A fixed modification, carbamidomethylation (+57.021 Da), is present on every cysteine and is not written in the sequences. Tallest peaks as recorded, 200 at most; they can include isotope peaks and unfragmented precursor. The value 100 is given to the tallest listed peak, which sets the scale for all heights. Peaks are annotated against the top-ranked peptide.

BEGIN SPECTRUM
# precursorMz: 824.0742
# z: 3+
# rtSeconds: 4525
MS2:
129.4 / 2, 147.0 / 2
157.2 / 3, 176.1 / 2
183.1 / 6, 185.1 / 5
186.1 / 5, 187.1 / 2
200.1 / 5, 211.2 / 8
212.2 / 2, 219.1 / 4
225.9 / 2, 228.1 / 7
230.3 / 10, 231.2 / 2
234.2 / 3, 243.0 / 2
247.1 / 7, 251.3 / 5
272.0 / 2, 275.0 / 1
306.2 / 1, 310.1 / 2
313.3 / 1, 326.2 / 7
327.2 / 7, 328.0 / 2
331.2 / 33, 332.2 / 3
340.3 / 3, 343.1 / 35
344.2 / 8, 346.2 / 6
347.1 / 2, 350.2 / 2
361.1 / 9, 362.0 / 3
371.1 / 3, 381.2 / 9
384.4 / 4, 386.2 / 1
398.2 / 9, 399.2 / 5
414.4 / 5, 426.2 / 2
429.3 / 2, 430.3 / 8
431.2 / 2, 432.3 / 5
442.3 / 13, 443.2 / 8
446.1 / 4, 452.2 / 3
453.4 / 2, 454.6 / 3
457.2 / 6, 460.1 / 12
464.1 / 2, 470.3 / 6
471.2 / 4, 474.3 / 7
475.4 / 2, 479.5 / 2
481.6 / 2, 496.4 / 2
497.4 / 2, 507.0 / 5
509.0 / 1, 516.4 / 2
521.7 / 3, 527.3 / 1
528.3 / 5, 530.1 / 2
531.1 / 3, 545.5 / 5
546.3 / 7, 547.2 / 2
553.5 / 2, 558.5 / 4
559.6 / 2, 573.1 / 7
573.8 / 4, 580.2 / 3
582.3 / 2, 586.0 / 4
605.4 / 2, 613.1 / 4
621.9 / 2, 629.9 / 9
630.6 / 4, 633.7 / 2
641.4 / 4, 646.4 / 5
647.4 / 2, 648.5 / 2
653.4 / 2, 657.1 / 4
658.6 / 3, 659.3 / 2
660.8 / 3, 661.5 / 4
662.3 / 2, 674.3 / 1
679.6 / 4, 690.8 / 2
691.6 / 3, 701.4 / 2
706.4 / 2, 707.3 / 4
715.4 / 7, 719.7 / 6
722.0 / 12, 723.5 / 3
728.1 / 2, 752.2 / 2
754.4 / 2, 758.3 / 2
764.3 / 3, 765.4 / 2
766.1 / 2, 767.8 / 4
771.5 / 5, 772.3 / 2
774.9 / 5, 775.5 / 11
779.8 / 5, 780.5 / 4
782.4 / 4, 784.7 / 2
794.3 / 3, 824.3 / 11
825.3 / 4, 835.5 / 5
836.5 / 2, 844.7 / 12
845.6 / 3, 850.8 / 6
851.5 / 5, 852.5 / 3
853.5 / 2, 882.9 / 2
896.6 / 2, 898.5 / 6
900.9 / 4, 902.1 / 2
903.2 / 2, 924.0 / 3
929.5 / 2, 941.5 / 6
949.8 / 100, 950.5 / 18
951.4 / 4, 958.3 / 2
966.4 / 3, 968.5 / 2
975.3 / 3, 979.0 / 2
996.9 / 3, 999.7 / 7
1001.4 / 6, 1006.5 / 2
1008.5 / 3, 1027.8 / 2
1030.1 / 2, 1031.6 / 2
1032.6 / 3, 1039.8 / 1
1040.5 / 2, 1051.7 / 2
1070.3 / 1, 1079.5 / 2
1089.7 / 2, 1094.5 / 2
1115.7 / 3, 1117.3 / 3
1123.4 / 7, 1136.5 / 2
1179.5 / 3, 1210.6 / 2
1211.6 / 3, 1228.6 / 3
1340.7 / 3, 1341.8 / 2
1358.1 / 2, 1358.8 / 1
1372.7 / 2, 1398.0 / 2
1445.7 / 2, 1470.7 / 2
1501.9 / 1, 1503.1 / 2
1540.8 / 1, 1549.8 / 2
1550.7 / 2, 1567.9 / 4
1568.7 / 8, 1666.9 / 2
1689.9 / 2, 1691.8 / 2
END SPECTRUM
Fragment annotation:
mz,ion
200.1,a2
228.1,b2
234.2,y2
331.2,y3
343.1,b3
474.3,b4
475.4,b4 13C
779.8,y15++
844.7,y16++
900.9,y17++
949.8,y18++
Assignment: LNDMVPIEGGPGSSAWWDKVPSK, probability 99%
Modifications: none | Monoisotopic mass: 2469.1998 Da | Matched intensity: 24% | Backbone bonds with an ion: 9 of 22 | From protein: 2,3,4,5-tetrahydropyridine-2,6-dicarboxylate N-succinyltransferase (dapD, A9W317) | Measured neutral mass: 2469.201 Da

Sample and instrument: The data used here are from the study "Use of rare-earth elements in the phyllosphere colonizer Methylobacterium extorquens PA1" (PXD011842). The sample was obtained from Methylorubrum extorquens PA1. Conditions of this sample: strain: PA1; material: bacterial cells. Proteins were proteolysed with trypsin. Instrument: Orbitrap Fusion, HCD. Fragment tolerance: 0.5 m/z.